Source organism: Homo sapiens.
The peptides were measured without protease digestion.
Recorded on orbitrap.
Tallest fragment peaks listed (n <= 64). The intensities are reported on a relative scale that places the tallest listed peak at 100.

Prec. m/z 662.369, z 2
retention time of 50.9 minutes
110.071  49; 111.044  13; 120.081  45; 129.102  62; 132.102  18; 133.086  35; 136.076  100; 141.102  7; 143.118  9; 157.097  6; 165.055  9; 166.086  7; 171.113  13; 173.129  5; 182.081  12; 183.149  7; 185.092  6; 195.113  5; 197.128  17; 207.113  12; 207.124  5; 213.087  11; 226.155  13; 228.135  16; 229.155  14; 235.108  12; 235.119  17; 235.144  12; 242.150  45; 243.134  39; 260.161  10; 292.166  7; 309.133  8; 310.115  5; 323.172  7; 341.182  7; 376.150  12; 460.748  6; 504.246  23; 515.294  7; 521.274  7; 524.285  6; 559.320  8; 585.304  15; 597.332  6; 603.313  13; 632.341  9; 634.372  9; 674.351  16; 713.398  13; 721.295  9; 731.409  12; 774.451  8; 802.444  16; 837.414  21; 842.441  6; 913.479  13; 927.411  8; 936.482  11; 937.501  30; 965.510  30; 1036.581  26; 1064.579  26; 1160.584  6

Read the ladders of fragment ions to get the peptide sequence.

Precursor m/z 662.369 at 2+ works out to 1322.723 Da neutral mass.

Reading the b ions from the N-terminus, with a proton (1.007) as the start:
b2 226.155: +225.148 = a gap consistent with K + P
b3 341.182: +115.027 = D
b4 504.246: +163.064 = Y
b5 632.341: +128.095 = K
b6 731.409: +99.068 = V
b7 802.444: +71.035 = A
b8 965.510: +163.066 = Y
b9 1064.579: +99.069 = V
Subtracting water and the last b ion from MH+: 241.14 = a gap consistent with L/I + Q

From these steps alone: [225.148 Da]DYKVAYV[241.14 Da].

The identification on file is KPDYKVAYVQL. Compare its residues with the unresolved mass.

225.148 Da is KP, whose residues add up to 225.148.
241.14 Da is QL, whose residues add up to 241.143.
Peptide mass: 1322.723 Da (calculated).

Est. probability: 0.99
Fragment annotation: y1 at 132.102, y2 at 260.161, b2 at 226.155, b3 at 341.182, b4 at 504.246, b5 at 632.341, b6 at 731.409, b7 at 802.444, b8 at 965.510, b9 at 1064.579, y2-H2O at 242.150, y2-NH3 at 243.134, b3-H2O at 323.172, b6-H2O at 713.398, b9-NH3 2+ at 524.285, a7 at 774.451, a9 at 1036.581, int. PDY at 376.150, int. PDYKV at 603.313, int. PDYKVA at 674.351, immonium Y at 136.076